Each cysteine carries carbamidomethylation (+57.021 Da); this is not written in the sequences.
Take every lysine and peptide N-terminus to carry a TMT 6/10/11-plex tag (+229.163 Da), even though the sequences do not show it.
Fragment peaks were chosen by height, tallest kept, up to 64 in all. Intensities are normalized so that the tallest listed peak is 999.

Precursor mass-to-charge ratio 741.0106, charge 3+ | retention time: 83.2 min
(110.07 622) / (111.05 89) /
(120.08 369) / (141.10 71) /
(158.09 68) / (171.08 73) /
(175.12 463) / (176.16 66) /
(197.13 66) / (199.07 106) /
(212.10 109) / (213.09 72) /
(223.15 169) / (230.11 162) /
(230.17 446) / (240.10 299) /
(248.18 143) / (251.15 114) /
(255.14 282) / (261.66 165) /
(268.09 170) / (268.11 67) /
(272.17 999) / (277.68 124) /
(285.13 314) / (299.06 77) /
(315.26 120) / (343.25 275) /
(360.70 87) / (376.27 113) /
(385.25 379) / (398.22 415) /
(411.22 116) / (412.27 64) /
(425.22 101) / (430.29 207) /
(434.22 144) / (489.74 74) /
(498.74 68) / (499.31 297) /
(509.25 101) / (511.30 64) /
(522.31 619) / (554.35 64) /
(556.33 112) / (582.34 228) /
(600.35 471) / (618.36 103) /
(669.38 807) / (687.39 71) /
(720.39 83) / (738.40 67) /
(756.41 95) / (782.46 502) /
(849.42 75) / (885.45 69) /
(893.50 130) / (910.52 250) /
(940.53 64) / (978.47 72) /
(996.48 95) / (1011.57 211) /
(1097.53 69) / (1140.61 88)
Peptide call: LSSTS(ph)S(ph)EETQLFHIPR
Probability correct: 70%
Not ruled out: LSS(ph)TSS(ph)EETQLFHIPR [15%]; LSST(ph)SS(ph)EETQLFHIPR [5%]
The fragments leave the site open.
Protein's organism: Homo sapiens
Labelled peaks (first sequence):
- y2, 272.17
- y5, 669.38
- imm H, 110.07
- y4, 522.31
- y6, 782.46
- b4-H2O, 600.35
- y1, 175.12
- whole tag, 230.17
- internal LFH, 398.22
- y3, 385.25
- imm F, 120.08
- internal FH, 285.13
- b3-H2O, 499.31
- y2-NH3, 255.14
- b1, 343.25
- y7, 910.52
- y8, 1011.57
- b2, 430.29
- internal HI-CO, 223.15
- y4 2+, 261.66
- internal TQ, 230.11
- y7-NH3, 893.50
- a1, 315.26
- internal HI, 251.15
- internal TQ-H2O, 212.10
- b4, 618.36
- y9, 1140.61
- b5-H3PO4, 687.39
- y1-NH3, 158.09
- internal LFHI, 511.30
- b2-H2O, 412.27

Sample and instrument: Origin (species): Homo sapiens. Enzymatic digestion was performed using trypsin. Mass spectrometer used: Q Exactive.